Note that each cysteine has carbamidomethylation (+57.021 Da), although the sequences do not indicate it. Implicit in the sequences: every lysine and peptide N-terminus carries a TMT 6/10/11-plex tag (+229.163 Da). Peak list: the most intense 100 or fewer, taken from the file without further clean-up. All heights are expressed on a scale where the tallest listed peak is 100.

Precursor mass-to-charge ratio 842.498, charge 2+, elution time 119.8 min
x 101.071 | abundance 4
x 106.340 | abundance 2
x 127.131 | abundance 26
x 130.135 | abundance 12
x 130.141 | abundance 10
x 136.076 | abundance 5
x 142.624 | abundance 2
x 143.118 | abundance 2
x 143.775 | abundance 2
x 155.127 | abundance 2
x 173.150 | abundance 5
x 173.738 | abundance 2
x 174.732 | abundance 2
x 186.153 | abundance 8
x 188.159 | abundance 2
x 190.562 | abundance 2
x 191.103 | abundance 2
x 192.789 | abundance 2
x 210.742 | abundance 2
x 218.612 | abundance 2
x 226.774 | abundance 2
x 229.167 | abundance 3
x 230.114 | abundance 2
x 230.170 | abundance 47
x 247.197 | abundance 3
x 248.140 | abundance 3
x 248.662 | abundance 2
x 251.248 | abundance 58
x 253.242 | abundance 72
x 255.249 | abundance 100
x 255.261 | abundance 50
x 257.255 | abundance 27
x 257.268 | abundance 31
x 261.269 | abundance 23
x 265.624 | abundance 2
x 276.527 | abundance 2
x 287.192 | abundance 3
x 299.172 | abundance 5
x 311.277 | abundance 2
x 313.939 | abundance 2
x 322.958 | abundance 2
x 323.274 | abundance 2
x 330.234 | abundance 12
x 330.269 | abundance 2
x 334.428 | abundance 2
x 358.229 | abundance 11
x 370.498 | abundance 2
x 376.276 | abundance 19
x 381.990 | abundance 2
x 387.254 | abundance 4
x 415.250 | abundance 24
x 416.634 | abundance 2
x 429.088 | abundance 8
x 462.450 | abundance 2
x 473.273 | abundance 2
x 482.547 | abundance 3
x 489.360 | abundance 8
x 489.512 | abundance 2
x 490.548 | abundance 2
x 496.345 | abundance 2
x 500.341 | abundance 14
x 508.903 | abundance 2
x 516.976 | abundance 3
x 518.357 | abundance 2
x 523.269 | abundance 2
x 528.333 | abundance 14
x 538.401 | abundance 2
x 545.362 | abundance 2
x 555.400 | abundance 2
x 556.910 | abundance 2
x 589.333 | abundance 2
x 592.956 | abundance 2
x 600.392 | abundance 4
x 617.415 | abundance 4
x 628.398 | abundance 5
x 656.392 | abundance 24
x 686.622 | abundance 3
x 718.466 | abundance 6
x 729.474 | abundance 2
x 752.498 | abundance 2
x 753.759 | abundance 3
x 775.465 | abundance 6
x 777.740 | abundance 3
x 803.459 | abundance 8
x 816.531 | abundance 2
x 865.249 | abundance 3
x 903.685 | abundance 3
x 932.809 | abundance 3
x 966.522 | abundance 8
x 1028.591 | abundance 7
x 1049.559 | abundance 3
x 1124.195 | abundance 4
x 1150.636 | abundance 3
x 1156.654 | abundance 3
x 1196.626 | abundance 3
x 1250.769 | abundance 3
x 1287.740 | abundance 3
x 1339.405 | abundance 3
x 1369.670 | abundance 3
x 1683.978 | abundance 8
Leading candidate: QGIQFYTQIK
ID confidence: 0.99
Chemical formula: C73[13C]8H128N16[15N]2O20 | Monoisotopic mass: 1682.9761 Da | Share of listed intensity explained: 36% | Bonds covered: 9 of 9 | Protein's organism: Cyprinodon variegatus | Order not fixed by the main ion series: none
Matched peaks:
  101.07 Q immonium
  127.13 reporter ion
  130.14 reporter ion
  130.14 reporter ion
  136.08 Y immonium
  230.17 cleaved tag
  299.17 int(GIQ)
  330.23 a1
  358.23 b1
  376.28 y1
  387.25 a2
  415.25 b2
  489.36 y2
  500.34 a3
  528.33 b3
  600.39 y3-17
  617.42 y3
  628.40 a4
  656.39 b4
  718.47 y4
  775.47 a5
  803.46 b5
  966.52 b6
  1028.59 y6
  1049.56 b7-18
  1156.65 y7
  1683.98 precursor

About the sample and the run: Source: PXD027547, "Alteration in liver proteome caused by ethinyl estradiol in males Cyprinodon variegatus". Source species: Cyprinodon variegatus. Conditions of this sample: run type: fraction series; material: liver; sex: male; TMT mix: 5 ethinyl estradiol 100 ng/L pools and 5 solvent control (DMSO) pools; time: 7 days exposure. Peptides were generated by digestion with trypsin. Source instrument: LTQ Orbitrap Elite.